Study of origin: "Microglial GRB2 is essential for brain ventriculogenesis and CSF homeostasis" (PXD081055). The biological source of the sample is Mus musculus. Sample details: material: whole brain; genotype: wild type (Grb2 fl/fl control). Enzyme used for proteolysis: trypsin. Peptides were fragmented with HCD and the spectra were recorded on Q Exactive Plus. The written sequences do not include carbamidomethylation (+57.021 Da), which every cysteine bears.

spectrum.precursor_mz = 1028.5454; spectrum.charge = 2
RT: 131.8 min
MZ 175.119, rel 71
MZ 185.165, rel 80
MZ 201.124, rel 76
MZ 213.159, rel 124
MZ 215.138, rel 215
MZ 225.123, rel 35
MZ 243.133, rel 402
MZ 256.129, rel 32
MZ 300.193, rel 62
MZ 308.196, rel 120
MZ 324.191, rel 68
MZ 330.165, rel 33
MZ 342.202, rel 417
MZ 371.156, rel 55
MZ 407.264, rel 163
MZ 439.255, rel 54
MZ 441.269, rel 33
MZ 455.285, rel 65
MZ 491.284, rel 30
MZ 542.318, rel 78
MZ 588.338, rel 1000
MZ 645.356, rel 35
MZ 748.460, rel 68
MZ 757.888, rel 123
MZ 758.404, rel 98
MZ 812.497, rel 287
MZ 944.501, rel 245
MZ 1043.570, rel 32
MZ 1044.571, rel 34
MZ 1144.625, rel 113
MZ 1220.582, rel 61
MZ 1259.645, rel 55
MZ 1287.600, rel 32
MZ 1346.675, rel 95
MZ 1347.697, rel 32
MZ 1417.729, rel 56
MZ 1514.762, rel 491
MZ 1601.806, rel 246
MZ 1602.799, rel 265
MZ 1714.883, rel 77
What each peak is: 645.356 (y5); 944.501 (y8 +GEL); 1043.570 (y9 +V); 1144.625 (y10 +T); 1259.645 (y11 +D); 1346.675 (y12 +S); 1514.762 (y14 +PA); 757.888 (y14^2); 1601.806 (y15 +S); 1714.883 (y16 +I); 243.133 (b2 +EI); 342.202 (b3 +V); 455.285 (b4 +I); 542.318 (b5 +S); 225.123 (b2-18); 324.191 (b3-18); 215.138 (a2); 185.165 (internal IV-28); 201.124 (internal IS); 213.159 (internal IV); 256.129 (internal SPA); 300.193 (internal VIS); 371.156 (internal PASD); 1044.571 (y9 M+1); 1602.799 (y15 M+1)
Plausible peptides: {"EIVISPASDTVGELEQQLK": "99%"}
Chemical formula: C89H150N22O33
Calculated mass: 2055.0736 Da
Mass error: +1.3 ppm
Matched intensity: 62%
Cleavages seen: 10 of 18
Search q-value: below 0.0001
From protein: Protein Hook homolog 1 (Hook1, Q8BIL5)
Location: 163-181
Species: Mus musculus
Precursor neutral mass: 2055.076 Da
Order not fixed by the main ion series: E1-I2, P6-A7, G12-L14, E15-K19